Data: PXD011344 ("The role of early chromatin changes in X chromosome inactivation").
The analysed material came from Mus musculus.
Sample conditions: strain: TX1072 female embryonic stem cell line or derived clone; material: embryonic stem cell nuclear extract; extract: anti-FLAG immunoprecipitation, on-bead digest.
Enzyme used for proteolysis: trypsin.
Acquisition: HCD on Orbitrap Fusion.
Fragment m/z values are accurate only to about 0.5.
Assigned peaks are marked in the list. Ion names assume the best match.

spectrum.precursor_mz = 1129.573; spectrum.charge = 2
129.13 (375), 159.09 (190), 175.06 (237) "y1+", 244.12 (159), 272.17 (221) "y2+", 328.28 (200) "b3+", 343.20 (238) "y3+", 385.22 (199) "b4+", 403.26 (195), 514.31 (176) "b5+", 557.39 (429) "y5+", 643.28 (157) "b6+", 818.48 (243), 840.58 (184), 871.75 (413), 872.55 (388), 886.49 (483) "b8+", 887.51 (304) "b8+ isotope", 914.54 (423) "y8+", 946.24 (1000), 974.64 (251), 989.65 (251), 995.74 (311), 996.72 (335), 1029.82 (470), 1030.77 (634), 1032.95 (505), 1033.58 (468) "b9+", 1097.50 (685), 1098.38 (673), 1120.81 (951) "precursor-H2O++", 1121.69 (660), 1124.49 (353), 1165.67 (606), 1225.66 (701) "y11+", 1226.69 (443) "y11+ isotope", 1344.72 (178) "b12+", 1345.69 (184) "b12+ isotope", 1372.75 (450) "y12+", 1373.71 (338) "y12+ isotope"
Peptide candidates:
1. KAKGEEQDFPVDLEDTIAPR - very high
Modifications: none; Elemental formula: C98H156N26O35; Calculated monoisotopic mass: 2257.1226 Da; Backbone bonds with an ion: 11 of 19; From protein: DNA topoisomerase 2-alpha (Top2a, Q01320)